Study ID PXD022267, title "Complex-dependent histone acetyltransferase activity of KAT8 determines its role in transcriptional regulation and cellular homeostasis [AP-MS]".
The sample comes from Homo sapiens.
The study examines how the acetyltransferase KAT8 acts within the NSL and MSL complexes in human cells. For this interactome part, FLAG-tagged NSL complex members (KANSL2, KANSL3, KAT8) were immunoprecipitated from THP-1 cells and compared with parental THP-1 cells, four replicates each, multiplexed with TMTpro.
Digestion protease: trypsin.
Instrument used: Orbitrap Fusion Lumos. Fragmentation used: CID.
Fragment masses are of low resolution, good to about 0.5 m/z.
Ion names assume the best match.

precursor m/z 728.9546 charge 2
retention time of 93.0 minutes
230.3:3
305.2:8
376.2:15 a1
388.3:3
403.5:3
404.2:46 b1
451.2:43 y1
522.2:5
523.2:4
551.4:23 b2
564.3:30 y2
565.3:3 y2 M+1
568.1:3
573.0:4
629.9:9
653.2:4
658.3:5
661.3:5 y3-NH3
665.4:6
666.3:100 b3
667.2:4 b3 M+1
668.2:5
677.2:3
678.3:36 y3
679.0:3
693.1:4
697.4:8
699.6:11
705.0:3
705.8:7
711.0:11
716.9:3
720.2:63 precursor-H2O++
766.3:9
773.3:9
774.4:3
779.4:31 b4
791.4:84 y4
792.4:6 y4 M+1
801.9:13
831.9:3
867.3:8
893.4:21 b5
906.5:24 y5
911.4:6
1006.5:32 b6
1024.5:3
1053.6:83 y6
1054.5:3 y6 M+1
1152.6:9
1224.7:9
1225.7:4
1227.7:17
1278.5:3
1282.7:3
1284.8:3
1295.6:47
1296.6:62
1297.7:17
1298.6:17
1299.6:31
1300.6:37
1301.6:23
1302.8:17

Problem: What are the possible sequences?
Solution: (tmtpro)-VFDINLK(tmtpro) 99%

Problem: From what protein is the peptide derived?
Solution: Myeloid cell nuclear differentiation antigen (MNDA, P41218), residues 251 to 257.

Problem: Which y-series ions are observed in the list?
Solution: y1, y2, y3, y4, y5 and y6.